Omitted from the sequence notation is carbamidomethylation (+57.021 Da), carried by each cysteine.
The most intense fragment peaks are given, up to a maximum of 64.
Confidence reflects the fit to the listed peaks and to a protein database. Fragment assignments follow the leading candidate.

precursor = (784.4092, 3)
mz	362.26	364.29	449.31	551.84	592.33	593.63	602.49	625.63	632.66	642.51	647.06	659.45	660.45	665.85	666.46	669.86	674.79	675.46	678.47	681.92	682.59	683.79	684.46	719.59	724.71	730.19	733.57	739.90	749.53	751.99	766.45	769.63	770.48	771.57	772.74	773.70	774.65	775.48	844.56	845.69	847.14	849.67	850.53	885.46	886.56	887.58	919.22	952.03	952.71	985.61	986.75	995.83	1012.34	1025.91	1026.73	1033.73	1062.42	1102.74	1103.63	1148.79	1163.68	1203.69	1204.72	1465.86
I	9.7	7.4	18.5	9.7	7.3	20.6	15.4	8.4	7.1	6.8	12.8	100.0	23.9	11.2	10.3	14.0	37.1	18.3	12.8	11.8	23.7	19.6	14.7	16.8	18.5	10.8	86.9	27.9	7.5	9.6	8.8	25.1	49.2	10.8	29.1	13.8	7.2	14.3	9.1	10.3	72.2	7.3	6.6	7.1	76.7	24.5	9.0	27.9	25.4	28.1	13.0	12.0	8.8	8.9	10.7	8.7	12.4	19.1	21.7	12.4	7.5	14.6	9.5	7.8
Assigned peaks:
  362.26 y3
  449.31 y4
  551.84 b10++
  602.49 b11++
  625.63 y11++
  642.51 y6-NH3
  659.45 y6
  660.45 y6 isotope
  674.79 y12++ or y18+++
  733.57 b13++
  751.99 y14++
  770.48 y7-NH3
  771.57 y7-NH3 isotope
  847.14 b15++
  886.56 y8
  887.58 y8 isotope
  952.03 b17++
  985.61 y9
  986.75 y9 isotope
  995.83 b18++
  1062.42 y19++
  1102.74 b10 or y20-H2O++
  1148.79 y10
  1203.69 b11
  1204.72 b11 isotope
  1465.86 b13
Best match: EVTFKDEPGVTYVVQPISTNK
Est. probability: 0.99
Elemental formula: C106H167N25O35
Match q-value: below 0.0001
Species: Staphylococcus aureus
Observed mass: 2350.206 Da

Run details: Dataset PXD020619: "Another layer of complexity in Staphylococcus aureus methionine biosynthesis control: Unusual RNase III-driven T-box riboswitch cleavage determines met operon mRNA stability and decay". Sample from Staphylococcus aureus subsp. aureus str. Newman. Recorded for this sample: strain: Newman; material: cells; medium: chemically defined medium without methionine; treatment: methionine addition after methionine deprivation; dose: 10 mM methionine; time: 240 min after methionine addition; method: Orbitrap Elite, label-free. The enzyme used for digestion was trypsin. Fragmentation mode: CID. Fragment m/z values are accurate only to about 0.5.